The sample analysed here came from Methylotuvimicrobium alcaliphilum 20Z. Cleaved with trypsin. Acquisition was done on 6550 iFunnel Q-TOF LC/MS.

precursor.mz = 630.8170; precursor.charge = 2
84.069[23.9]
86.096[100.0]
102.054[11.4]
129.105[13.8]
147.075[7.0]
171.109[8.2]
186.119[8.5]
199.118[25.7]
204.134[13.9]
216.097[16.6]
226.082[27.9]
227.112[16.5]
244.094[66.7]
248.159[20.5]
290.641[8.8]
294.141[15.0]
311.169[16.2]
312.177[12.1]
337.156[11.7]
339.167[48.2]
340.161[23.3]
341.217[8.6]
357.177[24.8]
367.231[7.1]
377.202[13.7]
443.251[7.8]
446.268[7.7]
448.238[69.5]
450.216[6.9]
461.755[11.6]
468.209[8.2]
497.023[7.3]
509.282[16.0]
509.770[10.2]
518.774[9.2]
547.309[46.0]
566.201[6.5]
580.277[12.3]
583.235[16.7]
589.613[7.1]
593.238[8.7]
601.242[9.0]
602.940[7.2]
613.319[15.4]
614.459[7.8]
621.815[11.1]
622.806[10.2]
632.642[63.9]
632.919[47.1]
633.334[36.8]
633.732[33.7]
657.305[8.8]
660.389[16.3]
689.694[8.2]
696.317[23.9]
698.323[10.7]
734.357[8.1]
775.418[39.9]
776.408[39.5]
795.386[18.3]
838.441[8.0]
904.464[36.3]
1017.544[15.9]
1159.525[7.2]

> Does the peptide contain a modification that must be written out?
The answer is no.

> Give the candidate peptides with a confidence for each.
ENLEDIVAETK, probability 99%

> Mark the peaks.
m/z 248.16: y2
m/z 377.20: y3
m/z 448.24: y4
m/z 547.31: y5
m/z 660.39: y6
m/z 775.42: y7
m/z 904.46: y8
m/z 1017.54: y9
m/z 509.28: y9^2
m/z 244.09: b2
m/z 357.18: b3
m/z 601.24: b5
m/z 226.08: b2-H2O
m/z 339.17: b3-H2O
m/z 468.21: b4-H2O
m/z 583.24: b5-H2O
m/z 696.32: b6-H2O
m/z 795.39: b7-H2O
m/z 102.05: a1
m/z 216.10: a2
m/z 621.82: precursor-H2O^2
m/z 86.10: imm L/I

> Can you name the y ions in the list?
y2, y3, y4, y5, y6, y7, y8 and y9.